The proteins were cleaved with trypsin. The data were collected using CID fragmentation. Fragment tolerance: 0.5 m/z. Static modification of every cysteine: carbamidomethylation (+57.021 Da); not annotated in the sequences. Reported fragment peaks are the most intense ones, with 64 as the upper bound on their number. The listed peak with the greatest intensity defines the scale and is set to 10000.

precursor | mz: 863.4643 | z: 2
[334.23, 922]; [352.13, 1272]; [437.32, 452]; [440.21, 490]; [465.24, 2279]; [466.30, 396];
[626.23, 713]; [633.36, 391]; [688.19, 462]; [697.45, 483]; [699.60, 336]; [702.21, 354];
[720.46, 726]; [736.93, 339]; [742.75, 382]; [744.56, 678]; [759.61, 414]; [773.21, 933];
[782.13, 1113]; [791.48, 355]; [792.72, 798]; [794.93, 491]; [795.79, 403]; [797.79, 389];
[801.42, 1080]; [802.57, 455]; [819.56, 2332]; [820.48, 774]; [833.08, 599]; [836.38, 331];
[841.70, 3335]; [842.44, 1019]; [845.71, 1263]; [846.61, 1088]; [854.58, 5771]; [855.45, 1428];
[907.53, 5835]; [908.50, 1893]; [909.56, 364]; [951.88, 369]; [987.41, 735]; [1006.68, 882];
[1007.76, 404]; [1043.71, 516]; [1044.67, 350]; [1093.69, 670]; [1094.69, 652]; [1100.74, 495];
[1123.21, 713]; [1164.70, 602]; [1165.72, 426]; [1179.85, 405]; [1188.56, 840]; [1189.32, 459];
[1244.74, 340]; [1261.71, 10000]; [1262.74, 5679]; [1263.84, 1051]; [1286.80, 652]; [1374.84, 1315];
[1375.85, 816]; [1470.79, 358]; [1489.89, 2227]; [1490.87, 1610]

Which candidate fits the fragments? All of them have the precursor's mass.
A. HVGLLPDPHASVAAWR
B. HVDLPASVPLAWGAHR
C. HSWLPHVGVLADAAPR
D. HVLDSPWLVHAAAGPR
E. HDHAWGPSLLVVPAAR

Candidate B, HVDLPASVPLAWGAHR. The b and y ion matches total 2 for A, 19 for B, 1 for C, 5 for D and 4 for E.

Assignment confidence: 99%
Peak identities: 334.23 = b3-H2O | 352.13 = b3 | 437.32 = a4 | 440.21 = y4 | 465.24 = b4 | 466.30 = b4 13C | 626.23 = y5 | 633.36 = b6 | 697.45 = y6 | 720.46 = b7 | 791.48 = a8 | 801.42 = b8-H2O | 802.57 = b8-H2O 13C | 819.56 = b8 | 820.48 = b8 13C | 854.58 = precursor-H2O^2+ | 907.53 = y8 | 908.50 = y8 13C | 1006.68 = y9 | 1007.76 = y9 13C | 1093.69 = y10 | 1100.74 = b11 | 1164.70 = y11 | 1165.72 = y11 13C | 1244.74 = y12-NH3 | 1261.71 = y12 | 1262.74 = y12 13C | 1286.80 = b12 | 1374.84 = y13 | 1375.85 = y13 13C | 1489.89 = y14 | 1490.87 = y14 13C